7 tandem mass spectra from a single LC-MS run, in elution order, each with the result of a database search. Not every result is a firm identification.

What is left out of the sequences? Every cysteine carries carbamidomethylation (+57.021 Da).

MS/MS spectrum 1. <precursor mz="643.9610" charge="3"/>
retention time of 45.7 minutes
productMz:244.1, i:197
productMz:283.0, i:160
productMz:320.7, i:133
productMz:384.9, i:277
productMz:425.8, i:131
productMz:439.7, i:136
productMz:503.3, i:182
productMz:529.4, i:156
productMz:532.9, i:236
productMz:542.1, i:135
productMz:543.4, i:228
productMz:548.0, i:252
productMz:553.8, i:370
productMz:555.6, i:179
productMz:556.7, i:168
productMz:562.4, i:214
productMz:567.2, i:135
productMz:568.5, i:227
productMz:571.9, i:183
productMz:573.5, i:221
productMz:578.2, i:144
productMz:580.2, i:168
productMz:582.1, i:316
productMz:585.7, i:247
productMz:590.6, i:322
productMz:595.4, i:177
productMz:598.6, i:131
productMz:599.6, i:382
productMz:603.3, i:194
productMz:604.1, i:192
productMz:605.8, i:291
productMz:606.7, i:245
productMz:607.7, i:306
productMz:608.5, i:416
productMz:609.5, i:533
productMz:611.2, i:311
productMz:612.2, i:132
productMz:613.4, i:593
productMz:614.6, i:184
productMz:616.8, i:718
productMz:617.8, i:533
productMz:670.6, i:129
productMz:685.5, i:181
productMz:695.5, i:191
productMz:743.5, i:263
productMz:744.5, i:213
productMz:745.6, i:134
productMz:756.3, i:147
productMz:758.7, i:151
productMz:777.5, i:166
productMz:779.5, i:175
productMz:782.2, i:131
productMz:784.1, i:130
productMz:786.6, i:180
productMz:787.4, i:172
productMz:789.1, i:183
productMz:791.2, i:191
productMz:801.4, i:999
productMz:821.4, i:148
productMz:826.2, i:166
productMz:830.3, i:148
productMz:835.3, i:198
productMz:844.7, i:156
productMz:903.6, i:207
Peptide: unidentified

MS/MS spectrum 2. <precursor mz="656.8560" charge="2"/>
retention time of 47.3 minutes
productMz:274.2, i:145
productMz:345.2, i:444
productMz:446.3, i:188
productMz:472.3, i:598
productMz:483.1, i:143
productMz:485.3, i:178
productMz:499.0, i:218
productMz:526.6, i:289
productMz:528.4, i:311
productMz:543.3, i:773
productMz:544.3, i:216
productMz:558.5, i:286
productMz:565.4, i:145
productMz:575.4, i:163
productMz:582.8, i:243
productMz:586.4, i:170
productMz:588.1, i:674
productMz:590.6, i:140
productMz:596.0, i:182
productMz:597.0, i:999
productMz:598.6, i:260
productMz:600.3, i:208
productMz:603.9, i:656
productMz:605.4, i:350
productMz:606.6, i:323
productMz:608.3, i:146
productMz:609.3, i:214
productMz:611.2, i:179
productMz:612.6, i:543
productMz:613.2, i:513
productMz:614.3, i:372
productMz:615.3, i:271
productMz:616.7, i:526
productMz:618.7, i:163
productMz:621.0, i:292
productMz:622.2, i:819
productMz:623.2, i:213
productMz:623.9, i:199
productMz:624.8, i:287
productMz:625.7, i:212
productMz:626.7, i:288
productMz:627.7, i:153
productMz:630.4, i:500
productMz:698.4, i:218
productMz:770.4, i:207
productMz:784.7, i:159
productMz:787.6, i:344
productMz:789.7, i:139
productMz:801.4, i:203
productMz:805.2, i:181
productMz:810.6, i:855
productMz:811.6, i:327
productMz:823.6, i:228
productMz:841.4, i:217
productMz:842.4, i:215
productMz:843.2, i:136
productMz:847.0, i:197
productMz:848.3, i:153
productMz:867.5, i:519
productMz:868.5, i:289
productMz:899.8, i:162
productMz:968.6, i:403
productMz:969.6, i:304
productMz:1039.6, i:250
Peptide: CLATGPGIAPTVR (99%)
Fragment assignments: 472.3 is y4 | 543.3 is y5 | 810.6 is y8 | 867.5 is y9 | 968.6 is y10 | 345.2 is b3 | 446.3 is b4 | 600.3 is b6 | 770.4 is b8 | 841.4 is b9 | 485.3 is b5-H2O | 274.2 is b2 or y2 | 1039.6 is b11 or y11 | 544.3 is y5+i | 811.6 is y8+i | 868.5 is y9+i | 969.6 is y10+i

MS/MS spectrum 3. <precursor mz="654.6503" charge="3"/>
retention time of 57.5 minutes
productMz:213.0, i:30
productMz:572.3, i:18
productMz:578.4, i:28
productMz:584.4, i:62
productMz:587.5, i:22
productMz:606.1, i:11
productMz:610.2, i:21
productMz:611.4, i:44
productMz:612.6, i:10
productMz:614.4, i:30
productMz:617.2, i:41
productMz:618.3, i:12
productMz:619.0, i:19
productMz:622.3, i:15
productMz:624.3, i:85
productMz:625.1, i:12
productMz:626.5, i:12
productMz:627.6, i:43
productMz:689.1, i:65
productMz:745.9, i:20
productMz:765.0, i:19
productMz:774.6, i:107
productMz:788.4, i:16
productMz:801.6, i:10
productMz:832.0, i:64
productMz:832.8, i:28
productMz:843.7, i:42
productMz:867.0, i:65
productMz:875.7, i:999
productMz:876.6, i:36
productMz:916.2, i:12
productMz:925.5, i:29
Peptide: IVSDGNGM[+15.9949]NAWVAWRNR (90%)
Fragment assignments: 689.1 is y11(2+) | 774.6 is y13(2+) | 832.0 is y14(2+) | 875.7 is y15(2+) | 617.2 is y16(3+) | 213.0 is b2 | 614.4 is y4-NH3

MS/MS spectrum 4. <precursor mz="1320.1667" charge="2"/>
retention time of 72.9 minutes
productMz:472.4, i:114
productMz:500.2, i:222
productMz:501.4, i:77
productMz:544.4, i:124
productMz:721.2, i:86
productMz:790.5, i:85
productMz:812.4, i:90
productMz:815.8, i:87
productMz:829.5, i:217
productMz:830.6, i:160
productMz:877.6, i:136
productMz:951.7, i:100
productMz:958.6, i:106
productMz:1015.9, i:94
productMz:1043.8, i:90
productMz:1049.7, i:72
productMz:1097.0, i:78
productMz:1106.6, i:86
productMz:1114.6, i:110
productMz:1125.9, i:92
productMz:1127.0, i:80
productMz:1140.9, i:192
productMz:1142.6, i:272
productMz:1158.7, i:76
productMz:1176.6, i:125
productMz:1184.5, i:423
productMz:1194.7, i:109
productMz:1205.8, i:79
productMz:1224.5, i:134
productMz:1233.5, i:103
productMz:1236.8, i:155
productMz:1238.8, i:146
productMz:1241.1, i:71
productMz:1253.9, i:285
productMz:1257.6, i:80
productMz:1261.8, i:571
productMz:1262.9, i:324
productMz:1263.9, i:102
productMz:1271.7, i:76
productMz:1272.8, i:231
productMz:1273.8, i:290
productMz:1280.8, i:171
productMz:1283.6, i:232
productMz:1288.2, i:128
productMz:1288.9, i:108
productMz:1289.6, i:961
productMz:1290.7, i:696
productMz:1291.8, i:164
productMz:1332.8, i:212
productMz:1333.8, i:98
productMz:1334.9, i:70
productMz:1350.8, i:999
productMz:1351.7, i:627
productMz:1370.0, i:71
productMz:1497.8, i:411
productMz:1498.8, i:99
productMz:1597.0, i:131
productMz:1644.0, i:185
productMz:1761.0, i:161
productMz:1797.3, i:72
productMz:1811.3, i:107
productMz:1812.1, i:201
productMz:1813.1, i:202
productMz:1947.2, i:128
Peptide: ASNARPPSVYVFPPPTEQLNGNQR (90%)
Fragment assignments: 829.5 is y7 | 958.6 is y8 | 1253.9 is y11 | 1350.8 is y12 | 1497.8 is y13 | 1597.0 is y14 | 1184.5 is y21(2+) | 1241.1 is y22(2+) | 500.2 is b5 | 1043.8 is b10 | 1142.6 is b11 | 1289.6 is b12 | 812.4 is y7-NH3 | 1236.8 is y11-NH3 | 1271.7 is b12-H2O | 1272.8 is b12-NH3 | 472.4 is a5 | 1114.6 is a11 | 1261.8 is a12 | 1290.7 is b12+i | 1351.7 is y12+i | 1498.8 is y13+i

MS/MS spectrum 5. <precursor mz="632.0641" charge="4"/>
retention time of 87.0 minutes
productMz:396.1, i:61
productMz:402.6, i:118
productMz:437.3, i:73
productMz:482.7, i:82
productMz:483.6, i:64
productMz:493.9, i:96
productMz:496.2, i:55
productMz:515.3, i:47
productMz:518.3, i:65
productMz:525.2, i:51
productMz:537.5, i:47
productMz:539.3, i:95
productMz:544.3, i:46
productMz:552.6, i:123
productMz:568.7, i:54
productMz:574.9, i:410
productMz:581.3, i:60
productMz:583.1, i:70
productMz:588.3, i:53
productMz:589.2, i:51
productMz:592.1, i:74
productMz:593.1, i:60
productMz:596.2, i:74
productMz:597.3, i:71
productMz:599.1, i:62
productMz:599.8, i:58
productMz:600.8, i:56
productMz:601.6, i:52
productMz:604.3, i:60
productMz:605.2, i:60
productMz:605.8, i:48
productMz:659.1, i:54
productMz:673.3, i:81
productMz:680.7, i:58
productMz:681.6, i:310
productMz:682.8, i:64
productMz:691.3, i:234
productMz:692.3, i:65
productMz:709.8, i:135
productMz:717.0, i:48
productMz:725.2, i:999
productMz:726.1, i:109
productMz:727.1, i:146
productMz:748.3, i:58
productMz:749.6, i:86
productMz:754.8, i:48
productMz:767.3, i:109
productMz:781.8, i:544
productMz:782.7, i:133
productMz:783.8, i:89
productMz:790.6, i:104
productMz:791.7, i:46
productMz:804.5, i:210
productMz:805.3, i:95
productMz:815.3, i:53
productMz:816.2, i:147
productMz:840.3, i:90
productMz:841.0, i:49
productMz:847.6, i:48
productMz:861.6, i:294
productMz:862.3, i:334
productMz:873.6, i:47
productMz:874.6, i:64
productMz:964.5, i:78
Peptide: M[+15.9949]DDPSEICLSEEISIPAIPHKK (90%)
Fragment assignments: 790.6 is y7 | 552.6 is y10(2+) | 681.6 is y12(2+) | 725.2 is y13(2+) | 781.8 is y14(2+) | 861.6 is y15(2+) | 574.9 is y15(3+) | 691.3 is b6 | 804.5 is b7 | 964.5 is b8 | 544.3 is b5-H2O | 692.3 is b6+i | 791.7 is y7+i | 805.3 is b7+i

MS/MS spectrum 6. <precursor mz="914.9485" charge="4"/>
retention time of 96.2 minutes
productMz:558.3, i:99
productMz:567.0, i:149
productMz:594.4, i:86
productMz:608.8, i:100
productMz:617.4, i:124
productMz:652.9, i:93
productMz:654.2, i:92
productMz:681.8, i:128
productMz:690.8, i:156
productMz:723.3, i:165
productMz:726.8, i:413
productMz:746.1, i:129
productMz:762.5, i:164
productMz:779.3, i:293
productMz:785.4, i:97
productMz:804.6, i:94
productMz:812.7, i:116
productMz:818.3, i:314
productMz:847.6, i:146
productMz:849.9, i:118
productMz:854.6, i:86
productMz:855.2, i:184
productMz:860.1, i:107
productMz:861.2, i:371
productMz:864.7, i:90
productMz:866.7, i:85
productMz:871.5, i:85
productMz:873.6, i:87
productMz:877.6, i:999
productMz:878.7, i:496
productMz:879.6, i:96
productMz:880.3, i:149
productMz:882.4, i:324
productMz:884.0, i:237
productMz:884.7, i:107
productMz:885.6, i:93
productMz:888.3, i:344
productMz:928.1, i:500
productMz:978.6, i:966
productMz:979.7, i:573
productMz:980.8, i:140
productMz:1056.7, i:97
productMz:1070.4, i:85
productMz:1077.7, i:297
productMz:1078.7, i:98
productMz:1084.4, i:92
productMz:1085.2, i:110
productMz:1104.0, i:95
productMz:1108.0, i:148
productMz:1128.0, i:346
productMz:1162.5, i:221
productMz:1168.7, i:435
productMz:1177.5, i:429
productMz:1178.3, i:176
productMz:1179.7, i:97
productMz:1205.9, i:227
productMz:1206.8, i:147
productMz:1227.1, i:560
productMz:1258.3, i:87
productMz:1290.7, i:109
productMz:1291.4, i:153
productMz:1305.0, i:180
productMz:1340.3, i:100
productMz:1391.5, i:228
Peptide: unassigned

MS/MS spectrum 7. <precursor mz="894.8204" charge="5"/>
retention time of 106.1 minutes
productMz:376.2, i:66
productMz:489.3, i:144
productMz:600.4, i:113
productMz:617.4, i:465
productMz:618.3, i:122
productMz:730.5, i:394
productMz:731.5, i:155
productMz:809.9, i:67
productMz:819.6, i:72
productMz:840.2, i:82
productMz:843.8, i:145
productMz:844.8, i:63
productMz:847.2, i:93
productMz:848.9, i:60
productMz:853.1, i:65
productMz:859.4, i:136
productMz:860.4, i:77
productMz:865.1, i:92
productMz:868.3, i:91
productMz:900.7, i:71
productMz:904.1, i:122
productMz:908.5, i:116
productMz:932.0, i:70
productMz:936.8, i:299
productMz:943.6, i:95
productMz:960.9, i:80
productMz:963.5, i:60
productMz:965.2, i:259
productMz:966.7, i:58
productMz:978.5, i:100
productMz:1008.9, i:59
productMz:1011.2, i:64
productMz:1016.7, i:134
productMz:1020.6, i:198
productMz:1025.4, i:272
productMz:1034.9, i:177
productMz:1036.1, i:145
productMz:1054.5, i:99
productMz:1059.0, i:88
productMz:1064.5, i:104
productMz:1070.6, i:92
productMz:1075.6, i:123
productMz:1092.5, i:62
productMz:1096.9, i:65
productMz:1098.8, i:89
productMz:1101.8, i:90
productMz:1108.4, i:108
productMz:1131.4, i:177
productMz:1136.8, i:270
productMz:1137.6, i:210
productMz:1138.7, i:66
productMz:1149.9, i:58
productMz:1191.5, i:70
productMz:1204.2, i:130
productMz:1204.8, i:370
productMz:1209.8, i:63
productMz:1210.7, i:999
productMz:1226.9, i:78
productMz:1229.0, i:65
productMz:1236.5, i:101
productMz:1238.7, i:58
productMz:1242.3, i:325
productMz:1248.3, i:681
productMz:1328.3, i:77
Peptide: GYSLGNWVCAAKFESNFNTQATNRNTDGSTDYGILQINSR (90%)
Fragment assignments: 376.2 is y3 | 489.3 is y4 | 617.4 is y5 | 730.5 is y6 | 843.8 is y7 | 900.7 is y8 | 1098.8 is y20(2+) | 847.2 is y23(3+) | 1108.4 is b10 | 966.7 is b17(2+) | 978.5 is b26(3+) | 1016.7 is b27(3+) | 1136.8 is b31(3+) | 600.4 is y5-NH3 | 859.4 is b8-H2O | 618.3 is y5+i | 731.5 is y6+i | 844.8 is y7+i

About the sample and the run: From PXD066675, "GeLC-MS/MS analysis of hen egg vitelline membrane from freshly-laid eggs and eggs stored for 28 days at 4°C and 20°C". The origin of the sample is Gallus gallus. Recorded for this sample: strain: Lohmann Tradition laying hens; material: egg vitelline membrane; time: 0 days (freshly laid); treatment: none (freshly laid). For digestion, trypsin was used. Recorded on LTQ Orbitrap Velos. Fragment tolerance: 0.5 m/z.